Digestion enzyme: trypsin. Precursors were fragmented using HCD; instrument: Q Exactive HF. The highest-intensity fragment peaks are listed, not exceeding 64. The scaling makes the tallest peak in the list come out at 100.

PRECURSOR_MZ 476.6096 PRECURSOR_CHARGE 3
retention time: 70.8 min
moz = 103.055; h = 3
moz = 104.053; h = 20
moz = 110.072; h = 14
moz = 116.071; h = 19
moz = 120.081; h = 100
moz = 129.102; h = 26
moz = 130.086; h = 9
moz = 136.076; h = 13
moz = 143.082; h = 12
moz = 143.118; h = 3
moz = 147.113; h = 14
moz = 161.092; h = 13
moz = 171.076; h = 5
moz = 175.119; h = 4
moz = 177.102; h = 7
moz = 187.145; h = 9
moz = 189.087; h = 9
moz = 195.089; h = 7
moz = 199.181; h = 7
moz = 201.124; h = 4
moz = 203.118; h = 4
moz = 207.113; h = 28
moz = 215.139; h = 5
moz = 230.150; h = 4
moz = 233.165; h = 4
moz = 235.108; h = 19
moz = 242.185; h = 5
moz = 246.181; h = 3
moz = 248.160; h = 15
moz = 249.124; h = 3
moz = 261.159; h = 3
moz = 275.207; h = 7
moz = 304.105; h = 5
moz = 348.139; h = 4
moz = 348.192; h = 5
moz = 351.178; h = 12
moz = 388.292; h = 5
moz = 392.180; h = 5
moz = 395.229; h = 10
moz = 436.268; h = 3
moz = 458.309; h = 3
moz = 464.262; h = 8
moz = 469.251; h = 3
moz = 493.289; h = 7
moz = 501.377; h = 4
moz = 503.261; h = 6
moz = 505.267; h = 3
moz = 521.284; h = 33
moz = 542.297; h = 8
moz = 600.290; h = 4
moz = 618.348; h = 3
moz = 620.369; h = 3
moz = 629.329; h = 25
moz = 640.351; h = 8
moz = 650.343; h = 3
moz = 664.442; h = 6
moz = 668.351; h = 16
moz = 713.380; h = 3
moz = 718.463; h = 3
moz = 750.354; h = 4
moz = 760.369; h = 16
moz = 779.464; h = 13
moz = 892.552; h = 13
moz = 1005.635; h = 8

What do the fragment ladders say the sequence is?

Precursor record: m/z 476.6096 | charge 3+ | neutral mass 1426.807 Da.

y ladder, read from the C-terminal end, beginning with water plus a proton (19.018):
y1 147.113: +128.095 = K
y2 275.207: +128.094 = K
y3 388.292: +113.085 = L/I
y4 501.377: +113.085 = L/I
y5 664.442: +163.065 = Y
y6 779.464: +115.022 = D
y7 892.552: +113.088 = L/I
y8 1005.635: +113.083 = L/I
Between the last y ion and the whole peptide (MH+): 422.18 = a gap that this step does not resolve

That gives [422.18]LLDYLLKK; these steps do not settle the rest. Read L as L or I.

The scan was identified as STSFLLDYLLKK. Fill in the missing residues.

422.18 = STSF (calculated 422.180)
Whole peptide: calculated 1426.807 Da, measured 1426.807.

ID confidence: high
Ion assignments: 147.113 (y1); 275.207 (y2); 388.292 (y3); 501.377 (y4); 664.442 (y5); 779.464 (y6); 892.552 (y7); 1005.635 (y8); 620.369 (y10^2+); 189.087 (b2); 129.102 (y1-H2O); 130.086 (y1-NH3); 171.076 (b2-H2O); 161.092 (a2); 348.192 (int(SFL)); 392.180 (int(LDY)); 505.267 (int(LLDY)); 120.081 (imm(F)); 136.076 (imm(Y))
Probable second peptide in the scan: HGVGLGFMSFFTK (3+, m/z 476.58): 195.089 (b2); 248.160 (y2); 351.178 (b4); 395.229 (y3); 464.262 (b5); 521.284 (b6); 542.297 (y4); 629.329 (y5); 668.351 (b7); 760.369 (y6)